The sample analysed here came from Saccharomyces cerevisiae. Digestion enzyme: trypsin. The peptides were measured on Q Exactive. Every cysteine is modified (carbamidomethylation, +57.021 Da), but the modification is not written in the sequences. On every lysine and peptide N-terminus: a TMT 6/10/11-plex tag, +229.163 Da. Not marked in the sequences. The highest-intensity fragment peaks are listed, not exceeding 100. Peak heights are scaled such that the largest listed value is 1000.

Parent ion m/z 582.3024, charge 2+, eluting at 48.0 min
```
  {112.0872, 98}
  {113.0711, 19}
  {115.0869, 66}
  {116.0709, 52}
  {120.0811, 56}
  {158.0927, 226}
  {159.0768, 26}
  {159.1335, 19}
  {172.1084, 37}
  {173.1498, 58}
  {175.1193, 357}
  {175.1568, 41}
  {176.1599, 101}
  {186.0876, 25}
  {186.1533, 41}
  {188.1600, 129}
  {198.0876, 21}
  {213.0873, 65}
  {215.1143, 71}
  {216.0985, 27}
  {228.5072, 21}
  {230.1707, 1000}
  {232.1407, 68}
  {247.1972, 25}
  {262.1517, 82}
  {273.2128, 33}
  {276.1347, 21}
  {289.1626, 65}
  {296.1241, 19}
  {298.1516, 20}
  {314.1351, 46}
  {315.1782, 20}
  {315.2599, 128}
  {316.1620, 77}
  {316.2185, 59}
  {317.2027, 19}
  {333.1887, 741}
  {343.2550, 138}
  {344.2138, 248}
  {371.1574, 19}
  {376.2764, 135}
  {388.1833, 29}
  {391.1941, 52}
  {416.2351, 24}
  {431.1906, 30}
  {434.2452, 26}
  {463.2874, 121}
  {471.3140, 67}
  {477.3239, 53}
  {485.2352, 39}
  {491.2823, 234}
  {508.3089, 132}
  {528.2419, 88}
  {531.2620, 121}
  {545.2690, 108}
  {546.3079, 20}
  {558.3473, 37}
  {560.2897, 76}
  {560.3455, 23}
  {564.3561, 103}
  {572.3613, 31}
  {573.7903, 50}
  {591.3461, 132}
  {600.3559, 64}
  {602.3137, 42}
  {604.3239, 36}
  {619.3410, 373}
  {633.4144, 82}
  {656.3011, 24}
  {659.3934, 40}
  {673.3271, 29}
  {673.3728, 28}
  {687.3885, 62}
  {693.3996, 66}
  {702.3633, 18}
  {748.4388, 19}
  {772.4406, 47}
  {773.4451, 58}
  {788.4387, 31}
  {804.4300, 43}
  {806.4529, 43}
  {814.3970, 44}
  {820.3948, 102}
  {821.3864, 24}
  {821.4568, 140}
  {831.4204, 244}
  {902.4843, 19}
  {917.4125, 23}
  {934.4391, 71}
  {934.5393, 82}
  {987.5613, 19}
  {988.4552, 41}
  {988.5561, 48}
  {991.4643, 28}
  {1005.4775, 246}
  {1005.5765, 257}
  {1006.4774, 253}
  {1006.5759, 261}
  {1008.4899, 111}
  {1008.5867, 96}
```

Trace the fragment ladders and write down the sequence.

The precursor's neutral mass is 1162.590 Da, given m/z 582.3024 and charge 2+.

y series from the C-terminal end, starting value H2O + H+ (19.018):
y1 175.1193: +156.1015 = R
y2 232.1407: +57.0214 = G
y3 333.1887: +101.0480 = T
y5 545.2690: +212.0803 = possibly D + P
y6 673.3271: +128.0581 = Q
y7 820.3948: +147.0677 = F
From: last y ion; to: whole peptide (MH+); difference: 343.20 = N with the terminal +229.16

In the b series, reading runs from the N-terminus and begins at a proton (1.007):
b1 344.2138: +343.2065 = N with the terminal +229.16
b2 491.2823: +147.0685 = F
b3 619.3410: +128.0587 = Q
b5 831.4204: +212.0794 = possibly D + P
Last b ion to whole peptide (MH+, less water): 314.17 = a gap that this step does not resolve

Reading, N- to C-terminus: NFQ<gap 212.0794>TGR (unresolved stretches are given as masses).

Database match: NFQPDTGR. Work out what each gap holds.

- PD: calculated 212.080, observed 212.0794
Whole peptide: calculated 1162.593 Da, measured 1162.590.

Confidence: secure
Matched peaks:
  175.1193 y1+
  232.1407 y2+
  333.1887 y3+
  545.2690 y5+
  673.3271 y6+
  820.3948 y7+
  344.2138 b1+
  491.2823 b2+
  619.3410 b3+
  831.4204 b5+
  158.0927 y1-NH3+
  215.1143 y2-NH3+
  315.1782 y3-H2O+
  316.1620 y3-NH3+
  431.1906 y4-NH3+
  216.0985 y4-NH3++
  528.2419 y5-NH3+
  656.3011 y6-NH3+
  602.3137 b3-NH3+
  814.3970 b5-NH3+
  316.2185 a1+
  463.2874 a2+
  591.3461 a3+
  573.7903 p-NH3++
  296.1241 int(PDT-H2O)
  314.1351 int(PDT)
  371.1574 int(PDTG)
  112.0872 immonium R-NH3
  120.0811 immonium F
  230.1707 whole tag